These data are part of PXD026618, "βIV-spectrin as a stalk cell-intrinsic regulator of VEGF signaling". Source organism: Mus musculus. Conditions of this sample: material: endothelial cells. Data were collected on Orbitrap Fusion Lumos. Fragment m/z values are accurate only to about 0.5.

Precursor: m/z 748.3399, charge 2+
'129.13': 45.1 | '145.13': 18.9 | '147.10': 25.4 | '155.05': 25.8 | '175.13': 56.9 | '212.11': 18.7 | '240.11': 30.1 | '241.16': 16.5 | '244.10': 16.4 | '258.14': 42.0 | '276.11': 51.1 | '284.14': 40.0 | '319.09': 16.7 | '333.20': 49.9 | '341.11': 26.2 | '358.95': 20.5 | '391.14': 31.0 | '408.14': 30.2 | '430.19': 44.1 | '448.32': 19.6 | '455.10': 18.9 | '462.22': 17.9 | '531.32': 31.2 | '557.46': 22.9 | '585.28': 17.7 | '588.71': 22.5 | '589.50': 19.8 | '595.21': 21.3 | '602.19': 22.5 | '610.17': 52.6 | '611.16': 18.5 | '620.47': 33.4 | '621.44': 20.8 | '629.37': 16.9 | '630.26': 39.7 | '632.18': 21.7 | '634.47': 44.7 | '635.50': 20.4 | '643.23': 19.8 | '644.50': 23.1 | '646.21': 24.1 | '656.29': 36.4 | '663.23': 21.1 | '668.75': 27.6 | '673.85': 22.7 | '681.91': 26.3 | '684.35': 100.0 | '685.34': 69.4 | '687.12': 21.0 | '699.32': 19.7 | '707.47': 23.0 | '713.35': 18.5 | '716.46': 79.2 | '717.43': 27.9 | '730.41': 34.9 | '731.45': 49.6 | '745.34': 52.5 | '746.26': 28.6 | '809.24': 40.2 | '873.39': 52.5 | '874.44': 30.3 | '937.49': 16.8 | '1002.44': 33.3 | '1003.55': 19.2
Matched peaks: no ion series assigned
Top hit: no peptide assigned